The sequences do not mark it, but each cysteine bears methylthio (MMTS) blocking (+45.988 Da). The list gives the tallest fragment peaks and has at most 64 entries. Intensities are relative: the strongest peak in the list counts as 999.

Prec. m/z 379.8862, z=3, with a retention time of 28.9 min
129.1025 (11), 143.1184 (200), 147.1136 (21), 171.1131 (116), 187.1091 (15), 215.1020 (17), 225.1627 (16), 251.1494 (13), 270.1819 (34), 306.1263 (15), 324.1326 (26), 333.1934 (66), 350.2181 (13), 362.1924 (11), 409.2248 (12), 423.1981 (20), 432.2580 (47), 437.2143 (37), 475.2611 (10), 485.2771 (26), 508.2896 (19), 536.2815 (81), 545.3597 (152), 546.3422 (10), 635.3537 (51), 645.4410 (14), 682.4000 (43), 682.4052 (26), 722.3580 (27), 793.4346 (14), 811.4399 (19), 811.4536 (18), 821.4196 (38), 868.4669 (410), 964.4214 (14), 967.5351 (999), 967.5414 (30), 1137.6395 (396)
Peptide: GLVGEHLVWK
Match confidence: confident
PTMs: none
Formula: C54H84N14O13
Monoisotopic mass: 1136.6342 Da
Bonds covered: 7 of 9
Source protein: Ubiquitin fusion degradation protein 2, putative (Tb06.4M18.1010, Q584R0)
Location: 874-883
Organism: Trypanosoma brucei
Measured neutral mass: 1136.637 Da
Fragment matches:
129.1025 11 y(1)-H2O
143.1184 200 a(2)
147.1136 21 y(1)
171.1131 116 b(2)
187.1091 15 ?
215.1020 17 ?
225.1627 16 ?
251.1494 13 internal-HL
270.1819 34 b(3)
306.1263 15 ?
324.1326 26 internal-GEH
333.1934 66 y(2)
350.2181 13 internal-HLV
362.1924 11 ?
409.2248 12 ?
423.1981 20 internal-VGEH
432.2580 47 y(3)
437.2143 37 internal-GEHL
475.2611 10 y(8)-H2O^2+
485.2771 26 ?
508.2896 19 ?
536.2815 81 ?
545.3597 152 ?
546.3422 10 ?
635.3537 51 ?
645.4410 14 ?
682.4000 43 ?
682.4052 26 y(5)
722.3580 27 ?
793.4346 14 y(6)-H2O
811.4399 19 y(6)
811.4536 18 ?
821.4196 38 ?
868.4669 410 y(7)
964.4214 14 ?
967.5351 999 y(8)
967.5414 30 ?
1137.6395 396 prec

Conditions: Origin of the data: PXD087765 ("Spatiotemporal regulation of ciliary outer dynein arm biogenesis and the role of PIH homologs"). The sample analysed here came from Trypanosoma brucei. YFP-IC1 captured on GFP-Trap beads (BioID2 baits on streptavidin beads); on-bead TCEP reduction, MMTS alkylation, overnight trypsin digestion, desalting; LC-MS/MS on TripleTOF 5600. Recorded for this sample: genotype: PIH1D1 RNAi knockdown. The digestion used trypsin. The measurements were made on TripleTOF 5600.